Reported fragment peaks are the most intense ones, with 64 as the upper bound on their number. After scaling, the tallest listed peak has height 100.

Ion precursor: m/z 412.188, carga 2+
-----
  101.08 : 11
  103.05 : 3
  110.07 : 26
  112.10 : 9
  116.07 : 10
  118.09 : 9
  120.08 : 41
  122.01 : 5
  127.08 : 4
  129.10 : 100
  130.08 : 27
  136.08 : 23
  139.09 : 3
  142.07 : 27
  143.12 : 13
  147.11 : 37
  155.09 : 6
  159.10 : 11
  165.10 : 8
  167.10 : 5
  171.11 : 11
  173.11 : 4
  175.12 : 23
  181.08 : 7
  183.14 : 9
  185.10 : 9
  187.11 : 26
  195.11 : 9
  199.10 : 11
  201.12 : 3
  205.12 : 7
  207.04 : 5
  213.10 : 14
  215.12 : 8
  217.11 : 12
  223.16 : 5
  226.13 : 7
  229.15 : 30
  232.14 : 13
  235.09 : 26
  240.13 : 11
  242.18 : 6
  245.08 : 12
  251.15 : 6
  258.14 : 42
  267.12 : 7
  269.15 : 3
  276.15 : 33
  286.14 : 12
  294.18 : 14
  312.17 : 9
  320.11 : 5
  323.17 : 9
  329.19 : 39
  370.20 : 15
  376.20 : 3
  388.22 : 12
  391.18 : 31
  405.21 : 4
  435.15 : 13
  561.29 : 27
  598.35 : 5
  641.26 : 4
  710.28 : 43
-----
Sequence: IC(mmts)GIDEK
Chance of being right: 0.99
PTMs: methylthio (MMTS) blocking on C2 | Elemental formula: C33H58N8O12S2 | Matched intensity: 32% | Order taken from the database: none
Explained peaks: 147.11 y1, 276.15 y2, 391.18 y3, 561.29 y5, 710.28 y6, 320.11 b3, 129.10 y1-H2O, 235.09 a2, 286.14 int. GID

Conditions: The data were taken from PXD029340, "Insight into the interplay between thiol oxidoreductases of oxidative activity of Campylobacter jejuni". Sample from Campylobacter jejuni subsp. jejuni 81116. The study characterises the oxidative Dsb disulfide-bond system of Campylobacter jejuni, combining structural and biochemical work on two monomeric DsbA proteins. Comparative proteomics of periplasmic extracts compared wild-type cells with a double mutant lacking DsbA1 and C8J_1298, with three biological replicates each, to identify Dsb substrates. Recorded for this sample: strain: 81116; genome: CP000814; material: cells; extract: periplasmic proteins (osmotic shock, TCA precipitation); medium: BHI with 5% fetal bovine serum; time: 16-18 h; setting: microaerobic, 37 °C. Digestion enzyme: trypsin. Instrument for these spectra: Q Exactive.